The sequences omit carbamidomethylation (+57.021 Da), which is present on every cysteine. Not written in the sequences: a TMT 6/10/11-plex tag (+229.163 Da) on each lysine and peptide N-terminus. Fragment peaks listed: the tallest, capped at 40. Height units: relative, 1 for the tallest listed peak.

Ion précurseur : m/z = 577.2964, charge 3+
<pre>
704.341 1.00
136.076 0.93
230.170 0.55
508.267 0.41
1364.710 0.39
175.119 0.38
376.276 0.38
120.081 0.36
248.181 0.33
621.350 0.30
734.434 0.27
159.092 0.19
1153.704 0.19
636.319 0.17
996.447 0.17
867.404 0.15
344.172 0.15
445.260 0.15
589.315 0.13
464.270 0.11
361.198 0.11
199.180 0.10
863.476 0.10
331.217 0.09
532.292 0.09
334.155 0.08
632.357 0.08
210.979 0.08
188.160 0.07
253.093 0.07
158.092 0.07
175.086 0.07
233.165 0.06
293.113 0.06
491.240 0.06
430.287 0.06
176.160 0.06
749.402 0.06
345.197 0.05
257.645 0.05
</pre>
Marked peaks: y1 = 175.119; y2 = 361.198; y3 = 508.267; y4 = 621.350; y5 = 734.434; y6 = 863.476; b1 = 331.217; b2 = 445.260; b3 = 532.292; b4 = 589.315; b5 = 704.341; b6 = 867.404; b7 = 996.447; y1-NH3 = 158.092; y2-NH3 = 344.172; y3-NH3 = 491.240; internal YE = 293.113; internal FW = 334.155; imm. F = 120.081; imm. Y = 136.076; imm. W = 159.092; cleaved tag = 230.170
Match: TNSGDYELLFWR (99%)
Elemental formula: C77[13C]4H117N18[15N]O23
Theoretical neutral mass: 1728.8674 Da
Precursor error: -0.0 ppm
Backbone bonds with an ion: 11 of 11
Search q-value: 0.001
Measured neutral mass: 1728.867 Da
Order not shown by the fragments: none

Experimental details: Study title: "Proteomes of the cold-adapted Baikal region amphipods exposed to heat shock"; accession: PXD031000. The sample: organism: Eulimnogammarus verrucosus; material: whole body; mixed conditions: heat shock (24.6 °C, 24 h), control 6 °C before and after exposition, pooled reference. The protein sample was treated with trypsin for digestion. The measurements were made on Q Exactive. Fragment m/z values are singly charged equivalents where a charge could be assigned, and as recorded otherwise.